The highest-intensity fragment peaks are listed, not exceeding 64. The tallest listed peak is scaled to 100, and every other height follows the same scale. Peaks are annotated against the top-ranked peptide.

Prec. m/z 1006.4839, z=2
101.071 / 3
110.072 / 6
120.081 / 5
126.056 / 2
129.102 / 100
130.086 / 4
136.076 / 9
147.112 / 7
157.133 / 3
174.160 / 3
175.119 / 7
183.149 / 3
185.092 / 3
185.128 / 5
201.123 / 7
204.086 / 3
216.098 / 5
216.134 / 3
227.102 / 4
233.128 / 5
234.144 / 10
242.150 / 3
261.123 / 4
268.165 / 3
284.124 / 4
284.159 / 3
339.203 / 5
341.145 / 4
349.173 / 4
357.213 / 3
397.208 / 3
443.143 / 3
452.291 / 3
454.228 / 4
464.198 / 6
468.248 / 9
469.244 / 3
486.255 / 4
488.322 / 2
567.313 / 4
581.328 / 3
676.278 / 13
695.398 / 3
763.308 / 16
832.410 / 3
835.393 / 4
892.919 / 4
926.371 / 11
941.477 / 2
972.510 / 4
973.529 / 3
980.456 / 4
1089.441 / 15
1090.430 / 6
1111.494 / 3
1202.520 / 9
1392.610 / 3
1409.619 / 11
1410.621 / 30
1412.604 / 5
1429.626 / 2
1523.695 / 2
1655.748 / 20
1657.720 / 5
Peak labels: y1 +K at 147.112, y2 +S at 234.144, y3 +D at 349.173, y4 +D at 464.198, y6 +PD at 676.278, y7 +S at 763.308, y8 +Y at 926.371, y9 +Y at 1089.441, y10 +L at 1202.520, y14 at 1655.748, b3 +DLK at 357.213, y1-H2O at 129.102, y1-NH3 at 130.086, y2-H2O at 216.134, b3-H2O at 339.203, a2 at 201.123, internal-PEN at 341.145, internal-PDDD at 443.143, internal-PENL at 454.228, internal-PENLL at 567.313, immonium Y at 136.076
Putative peptide: DLKPENLLYYSPDDDSK, 98%
Chemical formula: C89H134N20O33
Calculated monoisotopic mass: 2010.9422 Da
Explained intensity: 56%
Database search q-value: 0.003
Neutral mass: 2010.953 Da

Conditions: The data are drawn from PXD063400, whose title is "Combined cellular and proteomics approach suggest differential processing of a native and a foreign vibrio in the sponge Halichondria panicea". Sample conditions: organism: Halichondria panicea; material: dissociated sponge cells. Protease used: trypsin. Precursors were fragmented using HCD; instrument: Q Exactive Plus.